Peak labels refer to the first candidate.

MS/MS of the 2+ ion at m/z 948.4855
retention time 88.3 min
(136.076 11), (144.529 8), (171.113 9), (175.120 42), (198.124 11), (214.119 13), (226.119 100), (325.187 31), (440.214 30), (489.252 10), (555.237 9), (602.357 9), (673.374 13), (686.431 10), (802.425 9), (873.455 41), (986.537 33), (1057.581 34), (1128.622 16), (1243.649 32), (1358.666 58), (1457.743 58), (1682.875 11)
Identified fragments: 175.12 -> y1 | 198.12 -> int PQ-CO | 214.12 -> b2 | 226.12 -> int PQ | 325.19 -> int PQV | 440.21 -> int PQVD | 489.25 -> y3 | 673.37 -> y5 | 802.43 -> y6 | 873.46 -> y7 | 986.54 -> y8 | 1057.58 -> y9 | 1128.62 -> y10 | 1243.65 -> y11 | 1358.67 -> y12 | 1457.74 -> y13 | 1682.88 -> y15
Putative peptide: VNPQVDDAALAEALWQR, 0.99
Chemical formula: C83H130N24O27 | Calculated monoisotopic mass: 1894.9537 Da | Matched intensity: 90% | Bonds covered: 12 of 16

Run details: The specimen is from Microbacterium sp. Recorded for this sample: strain: HG3. Proteolysis was carried out with trypsin. Tandem mass spectra were obtained on Q Exactive HF.